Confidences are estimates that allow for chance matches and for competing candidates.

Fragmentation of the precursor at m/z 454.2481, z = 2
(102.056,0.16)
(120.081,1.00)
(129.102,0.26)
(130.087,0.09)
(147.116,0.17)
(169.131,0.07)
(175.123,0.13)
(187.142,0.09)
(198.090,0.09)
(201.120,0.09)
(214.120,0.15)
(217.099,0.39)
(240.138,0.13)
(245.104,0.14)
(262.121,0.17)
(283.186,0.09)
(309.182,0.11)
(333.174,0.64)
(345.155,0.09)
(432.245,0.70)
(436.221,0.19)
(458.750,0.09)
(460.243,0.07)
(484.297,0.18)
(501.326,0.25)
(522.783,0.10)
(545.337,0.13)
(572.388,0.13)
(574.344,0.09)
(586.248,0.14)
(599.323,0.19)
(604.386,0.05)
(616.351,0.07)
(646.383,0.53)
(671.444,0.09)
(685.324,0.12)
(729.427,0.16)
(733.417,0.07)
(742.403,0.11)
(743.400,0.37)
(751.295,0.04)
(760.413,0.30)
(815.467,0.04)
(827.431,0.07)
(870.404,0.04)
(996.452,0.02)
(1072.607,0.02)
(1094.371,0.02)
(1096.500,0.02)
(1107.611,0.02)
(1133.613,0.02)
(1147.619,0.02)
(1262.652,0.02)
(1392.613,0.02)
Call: FNTLVGEK
Confidence: firm, 99%
Close rivals: nothing close
Modified residues: none; Calculated mass: 906.4811 Da; Matched intensity: 55%; Species: Oryctolagus cuniculus; Neutral mass: 906.482 Da
What each peak is: 147.12 y(1), 333.17 y(3), 432.25 y(4), 545.34 y(5), 646.38 y(6), 760.41 y(7), 262.12 b(2), 129.10 y(1)-H2O, 130.09 y(1)-NH3, 742.40 y(7)-H2O, 743.40 y(7)-NH3, 345.16 b(3)-H2O, 102.06 immonium E, 120.08 immonium F

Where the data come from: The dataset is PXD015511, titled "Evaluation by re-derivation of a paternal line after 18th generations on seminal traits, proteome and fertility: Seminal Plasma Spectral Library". The sample under study is from Oryctolagus cuniculus. Experimental condition: strain: paternal line R; material: seminal plasma; extract: 1D SDS-PAGE gel slices, in-gel trypsin digest. Protease used: trypsin. MS instrument: TripleTOF 5600.